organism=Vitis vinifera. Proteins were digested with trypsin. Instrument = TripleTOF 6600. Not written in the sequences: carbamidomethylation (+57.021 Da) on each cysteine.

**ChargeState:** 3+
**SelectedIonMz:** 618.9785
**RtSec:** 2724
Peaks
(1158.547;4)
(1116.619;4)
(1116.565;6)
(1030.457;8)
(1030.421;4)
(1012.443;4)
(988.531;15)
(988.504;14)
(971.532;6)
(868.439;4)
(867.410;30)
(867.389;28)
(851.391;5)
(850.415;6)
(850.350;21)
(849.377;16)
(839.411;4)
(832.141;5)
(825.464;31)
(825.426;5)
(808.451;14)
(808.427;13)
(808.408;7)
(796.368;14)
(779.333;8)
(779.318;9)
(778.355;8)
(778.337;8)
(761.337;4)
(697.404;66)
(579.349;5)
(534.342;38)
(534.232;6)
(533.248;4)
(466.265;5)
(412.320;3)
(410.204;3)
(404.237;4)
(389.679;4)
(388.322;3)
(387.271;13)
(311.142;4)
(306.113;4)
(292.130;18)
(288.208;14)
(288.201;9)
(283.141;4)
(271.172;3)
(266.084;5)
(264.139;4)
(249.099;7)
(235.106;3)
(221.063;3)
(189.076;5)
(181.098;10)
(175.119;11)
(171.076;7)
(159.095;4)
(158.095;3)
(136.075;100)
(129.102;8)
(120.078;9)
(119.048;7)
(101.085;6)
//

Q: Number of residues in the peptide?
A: It contains 16 residues.

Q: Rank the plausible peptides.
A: QHGLDTSGAYQYFVLR 99%

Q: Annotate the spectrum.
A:
175.12	y1
288.20	y2
387.27	y3
534.34	y4
697.40	y5
825.46	y6
988.53	y7
1116.57	y9
796.37	b8
867.39	b9
1030.46	b10
1158.55	b11
158.10	y1-NH3
271.17	y2-NH3
808.43	y6-NH3
249.10	b2-NH3
306.11	b3-NH3
533.25	b5-H2O
534.23	b5-NH3
778.36	b8-H2O
779.33	b8-NH3
389.68	b8-H2O^2
849.38	b9-H2O
850.35	b9-NH3
1012.44	b10-H2O
839.41	a9
235.11	AY internal
264.14	YQ-CO internal
283.14	YF-CO internal
292.13	YQ internal
311.14	YF internal
410.20	YFV internal
136.08	Y immonium

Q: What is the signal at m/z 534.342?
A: The ion y4 gives the peak at m/z 534.342; it corresponds to the last 4 residues (FVLR), charge 1+.